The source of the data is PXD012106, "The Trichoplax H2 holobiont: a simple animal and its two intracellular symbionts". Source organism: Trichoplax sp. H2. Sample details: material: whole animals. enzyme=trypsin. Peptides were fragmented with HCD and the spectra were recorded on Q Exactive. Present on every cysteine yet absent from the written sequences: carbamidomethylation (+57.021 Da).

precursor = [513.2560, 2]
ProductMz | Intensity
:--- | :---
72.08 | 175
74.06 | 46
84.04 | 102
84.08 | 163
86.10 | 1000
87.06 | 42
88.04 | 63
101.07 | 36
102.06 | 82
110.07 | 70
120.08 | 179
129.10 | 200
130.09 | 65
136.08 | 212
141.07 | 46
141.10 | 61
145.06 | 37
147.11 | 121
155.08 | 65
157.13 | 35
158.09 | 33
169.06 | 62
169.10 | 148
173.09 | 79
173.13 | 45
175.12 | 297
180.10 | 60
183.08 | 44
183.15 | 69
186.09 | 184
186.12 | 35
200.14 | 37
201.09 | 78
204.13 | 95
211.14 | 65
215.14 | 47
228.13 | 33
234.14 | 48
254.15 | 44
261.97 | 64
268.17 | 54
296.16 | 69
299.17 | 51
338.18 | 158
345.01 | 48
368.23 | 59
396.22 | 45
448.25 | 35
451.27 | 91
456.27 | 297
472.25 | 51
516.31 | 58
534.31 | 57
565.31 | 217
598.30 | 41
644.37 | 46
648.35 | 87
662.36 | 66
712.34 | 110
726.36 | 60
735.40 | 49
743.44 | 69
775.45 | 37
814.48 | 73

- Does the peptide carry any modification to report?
  Yes. Reportable: oxidation on M4.

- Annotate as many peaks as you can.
  175.12 → y1 +R
338.18 → y2 +Y
451.27 → y3 +L
565.31 → y4 +N
712.34 → y5 +M(+15.99)
201.09 → b2 +EA
158.09 → y1-NH3
183.08 → b2-H2O
296.16 → b3-H2O
102.06 → a1
173.09 → a2
84.04 → E-H2O immonium
86.10 → L/I immonium
87.06 → N immonium
136.08 → Y immonium

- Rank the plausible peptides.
  EALM(+15.99)NLYR
Reliability: 99%

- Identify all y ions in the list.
  y1, y2, y3, y4 and y5.

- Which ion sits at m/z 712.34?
  That's y5 at m/z 712.34, in other words the last 5 residues (MNLYR), charge 1+.

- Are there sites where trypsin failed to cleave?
  No site was missed.

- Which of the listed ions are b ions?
  b2.